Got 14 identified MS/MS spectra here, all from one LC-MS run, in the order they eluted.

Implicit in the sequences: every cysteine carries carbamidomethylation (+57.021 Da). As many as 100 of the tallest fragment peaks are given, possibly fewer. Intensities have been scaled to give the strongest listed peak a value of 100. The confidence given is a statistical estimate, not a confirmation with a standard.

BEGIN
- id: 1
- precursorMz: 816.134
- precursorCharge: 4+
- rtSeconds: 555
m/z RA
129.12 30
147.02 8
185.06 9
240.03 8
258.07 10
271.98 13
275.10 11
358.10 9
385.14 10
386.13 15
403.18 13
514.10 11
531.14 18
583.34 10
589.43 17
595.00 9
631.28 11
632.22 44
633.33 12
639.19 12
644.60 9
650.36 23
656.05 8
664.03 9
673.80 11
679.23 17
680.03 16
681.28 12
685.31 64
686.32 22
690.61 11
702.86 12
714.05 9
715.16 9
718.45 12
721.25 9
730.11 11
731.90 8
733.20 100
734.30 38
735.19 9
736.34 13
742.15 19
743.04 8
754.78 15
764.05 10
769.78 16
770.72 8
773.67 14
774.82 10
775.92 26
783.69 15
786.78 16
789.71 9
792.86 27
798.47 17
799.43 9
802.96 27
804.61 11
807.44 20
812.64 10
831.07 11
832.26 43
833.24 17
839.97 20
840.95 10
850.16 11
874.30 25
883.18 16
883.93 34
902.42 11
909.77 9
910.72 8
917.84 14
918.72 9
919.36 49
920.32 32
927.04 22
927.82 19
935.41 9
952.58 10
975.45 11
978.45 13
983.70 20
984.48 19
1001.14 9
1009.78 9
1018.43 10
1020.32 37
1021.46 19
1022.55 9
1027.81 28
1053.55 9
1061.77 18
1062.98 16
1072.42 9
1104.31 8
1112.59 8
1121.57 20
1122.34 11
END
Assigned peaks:
147.02 y1
275.10 y2
403.18 y3
531.14 y4
632.22 y5
733.20 y6
832.26 y7
919.36 y8
1020.32 y9
1001.14 y19²⁺
631.28 b12²⁺
839.97 b16²⁺
883.18 b17²⁺
927.04 b18²⁺
685.31 b20³⁺
1121.57 y10 or b22²⁺
633.33 y5 iso1
734.30 y6 iso1
833.24 y7 iso1
920.32 y8 iso1
1021.46 y9 iso1
Likeliest peptide: KVSNTASTTSHM[+15.9949]TTTNSSNSSTTSVTTQQQK
Est. probability: 0.99
Elemental formula: C127H217N41O57S
Calculated mass: 3260.5063 Da
Intensity explained: 36%
Backbone bonds with an ion: 14 of 30
Protein: CIN85 and CD2AP related, isoform J (cindr, A0A0B4KI34)

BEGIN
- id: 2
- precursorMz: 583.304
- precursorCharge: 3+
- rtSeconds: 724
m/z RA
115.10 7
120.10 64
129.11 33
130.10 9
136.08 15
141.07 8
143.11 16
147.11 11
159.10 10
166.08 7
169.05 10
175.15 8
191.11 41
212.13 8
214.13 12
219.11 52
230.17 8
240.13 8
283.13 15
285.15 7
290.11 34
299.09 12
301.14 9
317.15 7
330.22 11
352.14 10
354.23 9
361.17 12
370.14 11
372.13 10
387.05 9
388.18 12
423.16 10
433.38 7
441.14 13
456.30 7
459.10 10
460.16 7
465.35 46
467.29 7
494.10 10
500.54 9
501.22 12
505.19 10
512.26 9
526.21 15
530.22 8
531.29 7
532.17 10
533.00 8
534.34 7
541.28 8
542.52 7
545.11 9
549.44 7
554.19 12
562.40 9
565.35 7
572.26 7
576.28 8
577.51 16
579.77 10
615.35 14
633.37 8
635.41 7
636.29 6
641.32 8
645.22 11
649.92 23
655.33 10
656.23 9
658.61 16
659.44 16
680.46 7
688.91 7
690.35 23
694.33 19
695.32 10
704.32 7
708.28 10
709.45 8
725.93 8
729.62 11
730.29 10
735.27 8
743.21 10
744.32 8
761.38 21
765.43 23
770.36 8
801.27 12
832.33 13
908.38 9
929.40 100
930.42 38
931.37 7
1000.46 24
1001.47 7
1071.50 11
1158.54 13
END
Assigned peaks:
147.11 y1
505.19 y4
576.28 y5
633.37 y6
317.15 y6²⁺
690.35 y7
761.38 y8
832.33 y9
929.40 y10
465.35 y10²⁺
1000.46 y11
1071.50 y12
1158.54 y13
579.77 y13²⁺
694.33 y16²⁺
765.43 y18²⁺
219.11 b2
290.11 b3
361.17 b4
494.10 b12²⁺
129.11 y1-H2O
456.30 y10-H2O²⁺
572.26 b7-H2O
191.11 a2
501.22 b6-H2O or y11²⁺
615.35 y14²⁺ or y6-H2O
730.29 b9-H2O or y17²⁺
120.10 imm F
930.42 y10 iso1
1001.47 y11 iso1
Likeliest peptide: FAAAASASAAPAAGGATEKK
Est. probability: 0.99
Elemental formula: C75H122N22O26
Calculated mass: 1746.8901 Da
Intensity explained: 50%
Backbone bonds with an ion: 14 of 19
Protein: Large ribosomal subunit protein uL10 (RpLP0, P19889)

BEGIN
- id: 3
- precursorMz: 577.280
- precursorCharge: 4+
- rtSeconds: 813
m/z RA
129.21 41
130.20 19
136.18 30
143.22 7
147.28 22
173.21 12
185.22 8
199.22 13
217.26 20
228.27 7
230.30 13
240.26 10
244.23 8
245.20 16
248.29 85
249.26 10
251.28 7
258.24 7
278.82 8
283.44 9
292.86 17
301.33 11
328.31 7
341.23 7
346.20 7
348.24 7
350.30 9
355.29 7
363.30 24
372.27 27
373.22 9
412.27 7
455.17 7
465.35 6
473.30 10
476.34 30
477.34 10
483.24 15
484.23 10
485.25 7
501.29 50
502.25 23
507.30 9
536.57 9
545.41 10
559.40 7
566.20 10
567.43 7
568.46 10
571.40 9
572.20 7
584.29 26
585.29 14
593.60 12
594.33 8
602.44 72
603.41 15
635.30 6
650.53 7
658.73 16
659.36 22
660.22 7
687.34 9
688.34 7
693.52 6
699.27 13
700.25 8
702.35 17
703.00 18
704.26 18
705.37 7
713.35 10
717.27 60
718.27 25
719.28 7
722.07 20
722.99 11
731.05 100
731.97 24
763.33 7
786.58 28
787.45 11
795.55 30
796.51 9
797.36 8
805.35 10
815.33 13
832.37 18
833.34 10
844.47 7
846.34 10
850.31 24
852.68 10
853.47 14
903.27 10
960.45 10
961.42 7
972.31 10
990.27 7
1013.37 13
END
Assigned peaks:
147.28 y1
248.29 y2
363.30 y3
476.34 y4
704.26 y6
832.37 y7
960.45 y8
731.05 y13²⁺
795.55 y14²⁺
301.33 b3
372.27 b4
501.29 b5
251.28 b5²⁺
717.27 b7
846.34 b8
129.21 y1-H2O
346.20 y3-NH3
355.29 b4-NH3
483.24 b5-H2O
584.29 b6-H2O
699.27 b7-H2O
602.44 b6 or y10²⁺
687.34 b19³⁺ or y6-NH3
373.22 b4 iso1
477.34 y4 iso1
502.25 b5 iso1
705.37 y6 iso1
718.27 b7 iso1
833.34 y7 iso1
961.42 y8 iso1
Likeliest peptide: KGDAETDEGSLNEKQEVLDTK
Est. probability: 0.99
Elemental formula: C94H156N26O41
Calculated mass: 2305.0921 Da
Intensity explained: 50%
Backbone bonds with an ion: 12 of 20

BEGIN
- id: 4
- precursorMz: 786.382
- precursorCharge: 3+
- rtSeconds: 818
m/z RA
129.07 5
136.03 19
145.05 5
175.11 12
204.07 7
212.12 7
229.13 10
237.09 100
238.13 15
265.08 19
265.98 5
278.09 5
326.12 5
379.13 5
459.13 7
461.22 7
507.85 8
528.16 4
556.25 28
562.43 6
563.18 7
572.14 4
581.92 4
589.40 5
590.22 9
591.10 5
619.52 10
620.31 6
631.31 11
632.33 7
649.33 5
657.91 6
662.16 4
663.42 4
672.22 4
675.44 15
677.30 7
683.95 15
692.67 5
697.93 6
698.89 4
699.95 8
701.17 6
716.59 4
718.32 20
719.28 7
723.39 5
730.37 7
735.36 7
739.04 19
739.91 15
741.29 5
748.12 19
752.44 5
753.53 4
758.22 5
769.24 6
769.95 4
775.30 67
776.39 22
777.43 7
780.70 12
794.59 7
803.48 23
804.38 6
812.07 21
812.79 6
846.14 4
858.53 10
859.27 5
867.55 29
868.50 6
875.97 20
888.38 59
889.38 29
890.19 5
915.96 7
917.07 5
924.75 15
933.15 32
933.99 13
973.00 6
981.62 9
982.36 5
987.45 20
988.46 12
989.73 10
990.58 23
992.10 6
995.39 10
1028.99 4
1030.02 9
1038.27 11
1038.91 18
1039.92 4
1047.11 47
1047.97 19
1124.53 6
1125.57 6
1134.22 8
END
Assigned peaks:
175.11 y1
461.22 y4
631.31 y6
718.32 y7
775.30 y8
888.38 y9
987.45 y10
1124.53 y11
683.95 y13²⁺
748.12 y14²⁺
812.07 y15²⁺
875.97 y16²⁺
933.15 y17²⁺
1047.11 y19²⁺
265.08 b2
379.13 b3
556.25 y5-H2O
739.04 y14-H2O²⁺
590.22 b5-NH3
237.09 a2
136.03 imm Y
591.10 b5-NH3 iso1
719.28 y7 iso1
776.39 y8 iso1
889.38 y9 iso1
988.46 y10 iso1
Likeliest peptide: TYNNNQQQQNHVIGSGLNATR
Est. probability: 0.99
Elemental formula: C96H153N35O35
Calculated mass: 2356.1268 Da
Intensity explained: 52%
Backbone bonds with an ion: 15 of 20
Protein: Paired amphipathic helix protein Sin3a (Sin3A, A0A0B4K765)

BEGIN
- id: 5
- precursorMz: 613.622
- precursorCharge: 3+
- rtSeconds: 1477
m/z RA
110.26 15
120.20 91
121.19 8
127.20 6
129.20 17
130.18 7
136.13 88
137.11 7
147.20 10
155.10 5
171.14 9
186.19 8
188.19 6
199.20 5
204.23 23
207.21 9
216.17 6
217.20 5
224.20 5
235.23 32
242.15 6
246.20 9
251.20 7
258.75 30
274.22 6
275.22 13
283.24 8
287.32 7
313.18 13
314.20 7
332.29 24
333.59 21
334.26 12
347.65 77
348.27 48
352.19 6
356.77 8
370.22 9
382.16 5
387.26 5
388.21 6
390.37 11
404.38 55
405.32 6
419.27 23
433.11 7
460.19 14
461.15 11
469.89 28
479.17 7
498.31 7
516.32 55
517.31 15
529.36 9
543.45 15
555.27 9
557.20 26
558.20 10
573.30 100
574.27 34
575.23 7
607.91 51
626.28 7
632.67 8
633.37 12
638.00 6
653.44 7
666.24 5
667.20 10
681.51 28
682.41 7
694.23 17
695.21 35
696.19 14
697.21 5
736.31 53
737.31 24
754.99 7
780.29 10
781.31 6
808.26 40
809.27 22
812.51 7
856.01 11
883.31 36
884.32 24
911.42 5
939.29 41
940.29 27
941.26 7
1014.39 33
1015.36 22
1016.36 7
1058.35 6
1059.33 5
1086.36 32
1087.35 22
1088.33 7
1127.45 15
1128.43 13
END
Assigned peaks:
147.20 y1
204.23 y2
275.22 y3
332.29 y4
419.27 y5
516.32 y6
258.75 y6²⁺
573.30 y7
287.32 y7²⁺
736.31 y8
883.31 y9
1014.39 y10
1127.45 y11
632.67 y12²⁺
681.51 y13²⁺
812.51 y15²⁺
856.01 y16²⁺
216.17 b2
356.77 b6²⁺
186.19 y2-H2O
498.31 y6-H2O
313.18 b3-H2O
460.19 b4-H2O
557.20 b5-H2O
694.23 b6-H2O
695.21 b6-NH3
469.89 b8-H2O²⁺
543.45 b9-H2O²⁺
188.19 a2
555.27 y7-H2O or y11-H2O²⁺
607.91 parent-H2O³⁺
110.26 imm H
120.20 imm F
136.13 imm Y
517.31 y6 iso1
574.27 y7 iso1
696.19 b6-NH3 iso1
737.31 y8 iso1
884.32 y9 iso1
1015.36 y10 iso1
1128.43 y11 iso1
Likeliest peptide: QSDFPHLMFYGPSGAGK
Est. probability: 0.99
Elemental formula: C84H119N21O24S
Calculated mass: 1837.8458 Da
Intensity explained: 58%
Backbone bonds with an ion: 15 of 16
Protein: Replication factor C subunit 3 (RfC38, Q7KLW6)

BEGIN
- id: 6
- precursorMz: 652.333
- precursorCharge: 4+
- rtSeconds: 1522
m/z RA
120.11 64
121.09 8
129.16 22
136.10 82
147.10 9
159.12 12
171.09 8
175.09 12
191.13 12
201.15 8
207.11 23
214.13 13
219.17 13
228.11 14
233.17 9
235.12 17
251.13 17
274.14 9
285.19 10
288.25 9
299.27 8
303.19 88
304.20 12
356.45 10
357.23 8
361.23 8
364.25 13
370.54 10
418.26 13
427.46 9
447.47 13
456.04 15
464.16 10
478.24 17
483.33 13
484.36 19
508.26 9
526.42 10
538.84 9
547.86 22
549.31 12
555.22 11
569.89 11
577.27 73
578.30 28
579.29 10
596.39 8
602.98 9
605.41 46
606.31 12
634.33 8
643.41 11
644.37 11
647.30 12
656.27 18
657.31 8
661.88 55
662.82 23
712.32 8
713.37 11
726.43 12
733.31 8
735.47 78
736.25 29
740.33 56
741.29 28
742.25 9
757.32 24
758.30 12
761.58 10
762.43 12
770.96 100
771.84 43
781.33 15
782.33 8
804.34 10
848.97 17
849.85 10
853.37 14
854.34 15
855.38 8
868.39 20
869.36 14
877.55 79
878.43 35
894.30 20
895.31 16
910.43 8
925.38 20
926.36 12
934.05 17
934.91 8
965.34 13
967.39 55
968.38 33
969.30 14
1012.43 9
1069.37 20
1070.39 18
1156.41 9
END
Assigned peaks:
175.09 y1
303.19 y2
555.22 y4
656.27 y5
757.32 y6
894.30 y7
965.34 y8
483.33 y8²⁺
605.41 y10²⁺
661.88 y11²⁺
735.47 y12²⁺
770.96 y13²⁺
848.97 y15²⁺
877.55 y16²⁺
934.05 y17²⁺
251.13 b2
364.25 b3
478.24 b4
577.27 b5
740.33 b6
853.37 b7
910.43 b8
967.39 b9
484.36 b9²⁺
549.31 a5
712.32 a6
120.11 imm F
136.10 imm Y
578.30 b5 iso1
657.31 y5 iso1
741.29 b6 iso1
758.30 y6 iso1
968.38 b9 iso1
Likeliest peptide: IHLNVYLGGVAFLDEAHTTHDQR
Est. probability: 0.99
Elemental formula: C116H176N34O35
Calculated mass: 2605.3037 Da
Intensity explained: 57%
Backbone bonds with an ion: 19 of 22
Protein: Exosome complex component RRP45 (Rrp45, Q8T4A9)

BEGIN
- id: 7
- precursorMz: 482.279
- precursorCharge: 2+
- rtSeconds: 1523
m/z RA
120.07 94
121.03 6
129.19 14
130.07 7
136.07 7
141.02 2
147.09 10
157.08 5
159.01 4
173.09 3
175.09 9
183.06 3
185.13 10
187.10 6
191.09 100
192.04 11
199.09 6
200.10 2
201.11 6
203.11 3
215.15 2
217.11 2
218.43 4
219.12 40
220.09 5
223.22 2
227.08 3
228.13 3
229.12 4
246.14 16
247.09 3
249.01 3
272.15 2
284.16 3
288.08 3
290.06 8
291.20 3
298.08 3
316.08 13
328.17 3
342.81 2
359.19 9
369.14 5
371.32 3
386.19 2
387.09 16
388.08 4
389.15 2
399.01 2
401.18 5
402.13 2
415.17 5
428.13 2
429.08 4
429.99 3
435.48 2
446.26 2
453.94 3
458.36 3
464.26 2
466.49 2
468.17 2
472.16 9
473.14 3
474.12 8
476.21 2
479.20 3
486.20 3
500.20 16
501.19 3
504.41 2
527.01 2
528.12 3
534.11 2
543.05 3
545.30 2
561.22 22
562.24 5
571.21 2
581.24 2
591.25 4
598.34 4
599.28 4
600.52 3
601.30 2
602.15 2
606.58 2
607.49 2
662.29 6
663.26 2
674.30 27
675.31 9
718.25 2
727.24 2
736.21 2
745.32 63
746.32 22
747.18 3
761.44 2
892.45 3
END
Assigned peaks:
147.09 y1
246.14 y2
359.19 y3
561.22 y5
674.30 y6
745.32 y7
892.45 y8
219.12 b2
290.06 b3
718.25 b7
228.13 y2-H2O
201.11 b2-H2O
472.16 b5-H2O
191.09 a2
120.07 imm F
473.14 b5-H2O iso1
562.24 y5 iso1
675.31 y6 iso1
746.32 y7 iso1
Likeliest peptide: AFALSDIVK
Est. probability: 0.99
Elemental formula: C45H74N10O13
Calculated mass: 962.5437 Da
Intensity explained: 58%
Backbone bonds with an ion: 7 of 8

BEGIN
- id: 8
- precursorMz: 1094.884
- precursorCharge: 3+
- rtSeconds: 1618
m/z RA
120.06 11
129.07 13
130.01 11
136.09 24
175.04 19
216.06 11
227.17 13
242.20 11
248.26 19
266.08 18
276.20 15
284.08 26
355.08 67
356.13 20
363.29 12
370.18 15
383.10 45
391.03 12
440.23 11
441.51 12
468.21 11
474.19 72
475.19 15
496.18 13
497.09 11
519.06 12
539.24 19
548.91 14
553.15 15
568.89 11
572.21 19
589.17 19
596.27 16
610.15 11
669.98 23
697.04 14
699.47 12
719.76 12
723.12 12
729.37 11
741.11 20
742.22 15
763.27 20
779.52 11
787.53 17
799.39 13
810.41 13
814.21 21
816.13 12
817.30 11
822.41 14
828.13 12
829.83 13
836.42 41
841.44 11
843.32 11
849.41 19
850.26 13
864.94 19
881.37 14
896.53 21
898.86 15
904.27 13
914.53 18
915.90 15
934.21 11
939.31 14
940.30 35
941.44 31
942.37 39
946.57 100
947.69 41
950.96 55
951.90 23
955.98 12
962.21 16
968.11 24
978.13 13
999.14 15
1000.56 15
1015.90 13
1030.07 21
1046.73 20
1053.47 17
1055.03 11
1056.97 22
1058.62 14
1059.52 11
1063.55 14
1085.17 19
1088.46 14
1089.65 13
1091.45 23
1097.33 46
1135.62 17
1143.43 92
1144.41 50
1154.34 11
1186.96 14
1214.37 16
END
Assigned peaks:
248.26 y2
474.19 y4
589.17 y5
1046.73 y9
1143.43 y10
763.27 b7
836.42 b16²⁺
914.53 b18²⁺
136.09 imm Y
475.19 y4 iso1
1144.41 y10 iso1
Likeliest peptide: VGYAQEDSPKAEIPSVVGIGAAPETNLDPETK
Est. probability: 0.90
Elemental formula: C143H228N36O52
Calculated mass: 3281.6303 Da
Intensity explained: 19%
Backbone bonds with an ion: 8 of 31
Protein: Brahma associated protein 55kD (Bap55, Q7K012)

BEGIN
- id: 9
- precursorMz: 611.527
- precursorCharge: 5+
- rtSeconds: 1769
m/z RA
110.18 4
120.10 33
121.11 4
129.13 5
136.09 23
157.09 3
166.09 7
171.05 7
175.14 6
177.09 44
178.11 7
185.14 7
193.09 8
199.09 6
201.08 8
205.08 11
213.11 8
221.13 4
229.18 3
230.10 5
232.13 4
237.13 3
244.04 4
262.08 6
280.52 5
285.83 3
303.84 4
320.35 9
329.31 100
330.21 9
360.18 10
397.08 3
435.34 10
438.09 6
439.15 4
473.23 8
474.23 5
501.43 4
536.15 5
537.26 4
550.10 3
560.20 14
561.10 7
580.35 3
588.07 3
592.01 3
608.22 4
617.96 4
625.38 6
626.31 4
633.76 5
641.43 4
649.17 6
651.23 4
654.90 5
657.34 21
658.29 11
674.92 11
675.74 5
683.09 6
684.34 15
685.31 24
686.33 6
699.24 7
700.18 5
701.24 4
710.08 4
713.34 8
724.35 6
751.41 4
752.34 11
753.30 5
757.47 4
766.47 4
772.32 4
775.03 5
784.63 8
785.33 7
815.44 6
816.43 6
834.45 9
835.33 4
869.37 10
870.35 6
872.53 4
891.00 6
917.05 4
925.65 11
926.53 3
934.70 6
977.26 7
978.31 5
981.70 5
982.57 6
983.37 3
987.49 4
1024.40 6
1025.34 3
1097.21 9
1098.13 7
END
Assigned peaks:
175.14 y1
232.13 y2
360.18 y3
473.23 y4
560.20 y5
657.34 y6
329.31 y6²⁺
772.32 y7
869.37 y8
435.34 y8²⁺
982.57 y9
205.08 b2
262.08 b3
213.11 b4²⁺
244.04 b3-H2O
177.09 a2
120.10 imm F
136.09 imm Y
658.29 y6 iso1
870.35 y8 iso1
983.37 y9 iso1
Likeliest peptide: GFGYVELENREDLIHVLSLPDPSIKGR
Est. probability: 0.99
Elemental formula: C137H217N37O42
Calculated mass: 3052.5982 Da
Intensity explained: 43%
Backbone bonds with an ion: 12 of 26
Protein: Eukaryotic initiation factor 4B (eIF4B, Q7PLL3)

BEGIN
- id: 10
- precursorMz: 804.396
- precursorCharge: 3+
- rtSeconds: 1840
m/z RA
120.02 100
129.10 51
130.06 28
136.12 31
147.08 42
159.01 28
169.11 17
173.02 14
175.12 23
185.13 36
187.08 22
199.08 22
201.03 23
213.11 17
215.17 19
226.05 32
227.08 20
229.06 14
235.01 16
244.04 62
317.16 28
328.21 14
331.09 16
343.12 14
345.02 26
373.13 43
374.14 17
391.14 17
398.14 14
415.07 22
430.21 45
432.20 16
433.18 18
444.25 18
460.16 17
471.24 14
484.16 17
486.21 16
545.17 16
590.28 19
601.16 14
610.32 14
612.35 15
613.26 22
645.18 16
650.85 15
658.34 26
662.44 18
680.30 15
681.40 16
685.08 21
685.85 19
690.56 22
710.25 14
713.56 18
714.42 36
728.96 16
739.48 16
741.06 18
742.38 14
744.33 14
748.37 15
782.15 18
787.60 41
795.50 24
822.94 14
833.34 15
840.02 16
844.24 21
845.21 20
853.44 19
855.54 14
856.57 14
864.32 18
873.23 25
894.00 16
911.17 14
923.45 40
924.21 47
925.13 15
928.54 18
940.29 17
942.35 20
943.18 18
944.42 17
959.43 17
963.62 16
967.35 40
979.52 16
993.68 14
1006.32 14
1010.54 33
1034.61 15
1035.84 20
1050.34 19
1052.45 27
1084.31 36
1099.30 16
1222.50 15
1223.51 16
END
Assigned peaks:
147.08 y1
317.16 y3
430.21 y4
545.17 y5
658.34 y6
795.50 y7
1052.45 y9
787.60 y14²⁺
923.45 y17²⁺
1010.54 y19²⁺
1084.31 y20²⁺
244.04 b2
391.14 b3
129.10 y1-H2O
226.05 b2-H2O
373.13 b3-H2O
460.16 b4-H2O
967.35 y18²⁺ or b9-NH3
120.02 imm F
Likeliest peptide: ENFSSTGNFGFGIQEHIDLGIK with an M+1 precursor
Est. probability: 0.90
Other candidates: AGARLSGSCSAPSLAAPDGSAPSAPR (0.05)
More than one peptide fits the precursor and some of the fragments.
Elemental formula: C108H160N28O35
Calculated mass: 2409.1601 Da
Intensity explained: 33%
Backbone bonds with an ion: 11 of 21

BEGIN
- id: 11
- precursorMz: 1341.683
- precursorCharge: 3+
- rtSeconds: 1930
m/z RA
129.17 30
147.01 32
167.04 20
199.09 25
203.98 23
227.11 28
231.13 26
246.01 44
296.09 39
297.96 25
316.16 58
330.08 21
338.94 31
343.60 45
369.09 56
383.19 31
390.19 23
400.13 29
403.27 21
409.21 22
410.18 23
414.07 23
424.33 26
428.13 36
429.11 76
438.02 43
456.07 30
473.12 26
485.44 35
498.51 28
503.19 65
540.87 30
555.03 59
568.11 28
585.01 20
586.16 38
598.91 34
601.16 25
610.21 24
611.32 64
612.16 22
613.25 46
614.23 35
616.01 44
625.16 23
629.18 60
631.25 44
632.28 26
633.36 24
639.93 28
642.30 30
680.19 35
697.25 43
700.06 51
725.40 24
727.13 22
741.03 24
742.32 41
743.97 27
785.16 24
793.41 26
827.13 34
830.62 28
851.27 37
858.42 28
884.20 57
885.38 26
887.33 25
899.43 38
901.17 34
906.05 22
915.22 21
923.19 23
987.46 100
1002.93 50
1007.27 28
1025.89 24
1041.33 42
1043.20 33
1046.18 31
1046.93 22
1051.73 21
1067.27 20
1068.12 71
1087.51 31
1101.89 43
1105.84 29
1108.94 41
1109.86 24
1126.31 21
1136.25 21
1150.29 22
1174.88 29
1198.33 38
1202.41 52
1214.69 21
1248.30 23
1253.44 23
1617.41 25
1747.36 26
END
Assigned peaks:
147.01 y1
246.01 y2
503.19 y4
631.25 y5
316.16 y5²⁺
858.42 y7
987.46 y8
227.11 b2
429.11 b4
629.18 b6
742.32 b7
296.09 b3-H2O
199.09 a2
601.16 y10²⁺ or a6
Likeliest peptide: ILSDISLPATSAITVQQAQQEQLQEEDVEQVQQEVK
Est. probability: 0.90
Elemental formula: C171H284N46O65
Calculated mass: 4022.0332 Da
Intensity explained: 20%
Backbone bonds with an ion: 10 of 35
Protein: Centrosome-associated zinc finger protein Cp190 (Cp190, Q24478)

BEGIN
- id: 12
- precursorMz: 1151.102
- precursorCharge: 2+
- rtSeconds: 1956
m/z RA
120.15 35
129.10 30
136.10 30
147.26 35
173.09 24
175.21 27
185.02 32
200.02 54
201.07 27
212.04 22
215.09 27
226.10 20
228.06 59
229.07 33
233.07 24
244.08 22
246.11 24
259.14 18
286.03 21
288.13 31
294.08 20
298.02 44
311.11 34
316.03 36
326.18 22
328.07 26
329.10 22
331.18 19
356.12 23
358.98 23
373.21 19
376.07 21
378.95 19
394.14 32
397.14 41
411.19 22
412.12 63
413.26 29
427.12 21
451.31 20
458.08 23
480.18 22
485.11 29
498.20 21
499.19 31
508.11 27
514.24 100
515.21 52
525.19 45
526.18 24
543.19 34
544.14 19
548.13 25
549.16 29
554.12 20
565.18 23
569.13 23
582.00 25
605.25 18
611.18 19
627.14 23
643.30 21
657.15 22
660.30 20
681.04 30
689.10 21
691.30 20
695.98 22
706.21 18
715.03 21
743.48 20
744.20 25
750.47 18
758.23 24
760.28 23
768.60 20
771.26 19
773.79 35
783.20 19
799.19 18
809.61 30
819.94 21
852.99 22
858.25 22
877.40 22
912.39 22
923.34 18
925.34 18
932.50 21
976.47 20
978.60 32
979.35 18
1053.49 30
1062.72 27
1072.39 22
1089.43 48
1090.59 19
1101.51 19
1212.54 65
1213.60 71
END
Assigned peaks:
288.13 y2
514.24 y4
643.30 y5
744.20 y6
1212.54 y10
228.06 b2
329.10 b3
543.19 b5
706.21 b6
976.47 b9
1089.43 b10
311.11 b3-H2O
412.12 b4-H2O
525.19 b5-H2O
200.02 a2
136.10 imm Y
1090.59 b10 iso1
Likeliest peptide: NITTLYVGNLPEEITEPELR
Est. probability: 0.99
Elemental formula: C102H165N25O35
Calculated mass: 2300.1900 Da
Intensity explained: 25%
Backbone bonds with an ion: 10 of 19
Protein: Pre-mRNA-splicing factor RBM22 (Dmel\CG14641, Q95RB1)

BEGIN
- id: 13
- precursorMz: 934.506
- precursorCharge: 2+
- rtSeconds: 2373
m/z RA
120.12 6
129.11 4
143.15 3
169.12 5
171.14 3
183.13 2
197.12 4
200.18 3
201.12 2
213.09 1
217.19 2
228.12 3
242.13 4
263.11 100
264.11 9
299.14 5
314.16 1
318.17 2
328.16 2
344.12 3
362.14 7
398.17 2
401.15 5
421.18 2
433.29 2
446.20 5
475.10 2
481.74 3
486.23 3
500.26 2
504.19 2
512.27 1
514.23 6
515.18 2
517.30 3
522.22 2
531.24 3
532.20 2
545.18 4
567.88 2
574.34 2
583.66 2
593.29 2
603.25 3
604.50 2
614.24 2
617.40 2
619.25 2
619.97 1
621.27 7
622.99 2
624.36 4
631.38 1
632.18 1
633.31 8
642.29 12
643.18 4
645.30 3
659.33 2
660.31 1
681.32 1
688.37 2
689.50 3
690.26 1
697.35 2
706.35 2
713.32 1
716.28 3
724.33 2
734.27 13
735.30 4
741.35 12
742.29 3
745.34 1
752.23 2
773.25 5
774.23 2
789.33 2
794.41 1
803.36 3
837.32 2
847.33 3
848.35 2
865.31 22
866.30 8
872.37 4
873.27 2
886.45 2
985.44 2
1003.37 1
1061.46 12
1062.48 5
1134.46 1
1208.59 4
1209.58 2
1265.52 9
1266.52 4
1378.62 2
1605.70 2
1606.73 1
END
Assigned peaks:
263.11 b2
362.14 b3
688.37 b6
129.11 y1-H2O
697.35 y7-NH3
1061.46 y10-H2O
344.12 b3-H2O
Likeliest peptide: VYVVRATDLHPADINGK
Est. probability: 0.90
Elemental formula: C83H134N24O25
Calculated mass: 1866.9952 Da
Intensity explained: 29%
Backbone bonds with an ion: 3 of 16
Protein: Otoferlin (OTOF, Q9HC10)

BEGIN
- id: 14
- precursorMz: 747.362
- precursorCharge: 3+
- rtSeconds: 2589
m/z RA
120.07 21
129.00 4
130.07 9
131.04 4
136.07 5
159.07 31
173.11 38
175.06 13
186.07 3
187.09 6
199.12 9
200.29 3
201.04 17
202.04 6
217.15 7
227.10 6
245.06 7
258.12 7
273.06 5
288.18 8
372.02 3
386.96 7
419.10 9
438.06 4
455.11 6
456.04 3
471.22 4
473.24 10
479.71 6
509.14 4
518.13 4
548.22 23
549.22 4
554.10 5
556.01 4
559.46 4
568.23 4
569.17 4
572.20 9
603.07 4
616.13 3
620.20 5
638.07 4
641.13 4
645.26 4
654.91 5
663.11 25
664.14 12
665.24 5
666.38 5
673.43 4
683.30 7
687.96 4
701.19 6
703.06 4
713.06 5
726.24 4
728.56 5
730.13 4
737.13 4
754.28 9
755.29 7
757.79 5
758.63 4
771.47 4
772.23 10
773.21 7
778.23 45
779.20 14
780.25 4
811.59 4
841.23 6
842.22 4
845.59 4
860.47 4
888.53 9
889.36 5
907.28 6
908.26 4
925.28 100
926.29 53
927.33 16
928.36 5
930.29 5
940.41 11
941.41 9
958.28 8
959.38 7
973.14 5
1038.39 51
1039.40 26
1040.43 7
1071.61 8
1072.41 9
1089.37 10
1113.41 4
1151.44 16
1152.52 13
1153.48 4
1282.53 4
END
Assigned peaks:
175.06 y1
419.10 y3
548.22 y4
663.11 y5
778.23 y6
925.28 y7
1038.39 y8
1151.44 y9
1282.53 y10
201.04 b2
473.24 b5
572.20 b6
701.19 b7
772.23 b8
958.28 b9
479.71 b9²⁺
1089.37 b10
907.28 y7-H2O
455.11 b5-H2O
754.28 b8-H2O
940.41 b9-H2O
1072.41 b10-NH3
173.11 a2
120.07 imm F
159.07 imm W
549.22 y4 iso1
664.14 y5 iso1
779.20 y6 iso1
926.29 y7 iso1
1039.40 y8 iso1
1152.52 y9 iso1
Likeliest peptide: TVSNAVEAWMLLFDDEMLR
Est. probability: 0.99
Elemental formula: C99H154N24O31S2
Calculated mass: 2239.0653 Da
Intensity explained: 63%
Backbone bonds with an ion: 14 of 18

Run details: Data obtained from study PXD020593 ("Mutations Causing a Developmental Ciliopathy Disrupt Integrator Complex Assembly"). Species listed for the study: Drosophila melanogaster and Homo sapiens. Recorded for this sample: strain: S2. Protease: trypsin. The mass spectrometer was Orbitrap Fusion. Low-resolution MS/MS; allow 0.5 m/z on fragment masses.